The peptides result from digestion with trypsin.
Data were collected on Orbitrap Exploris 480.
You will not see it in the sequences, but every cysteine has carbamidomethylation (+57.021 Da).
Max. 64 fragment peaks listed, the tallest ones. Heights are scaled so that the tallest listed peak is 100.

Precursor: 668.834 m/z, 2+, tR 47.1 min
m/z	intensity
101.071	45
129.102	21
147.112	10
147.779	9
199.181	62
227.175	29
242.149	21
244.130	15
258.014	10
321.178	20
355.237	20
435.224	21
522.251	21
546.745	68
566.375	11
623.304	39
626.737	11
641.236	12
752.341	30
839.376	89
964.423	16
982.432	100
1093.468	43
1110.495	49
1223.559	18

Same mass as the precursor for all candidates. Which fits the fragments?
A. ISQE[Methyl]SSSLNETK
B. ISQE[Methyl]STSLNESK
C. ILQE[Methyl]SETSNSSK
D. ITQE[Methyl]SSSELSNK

C, ILQE[Methyl]SETSNSSK. b and y ions matched in the spectrum: 2 for A, 2 for B, 12 for C and 2 for D.

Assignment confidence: good, 90%
Peak labels: 101.07 Imm-Q, 129.10 y1-H2O, 147.11 y1, 199.18 a2, 227.18 b2, 242.15 internal LQ, 321.18 y3, 355.24 b3, 435.22 y4, 522.25 y5, 546.75 y10-H2O++, 623.30 y6, 752.34 y7, 839.38 y8, 964.42 y9-H2O, 982.43 y9, 1093.47 y10-NH3, 1110.50 y10, 1223.56 y11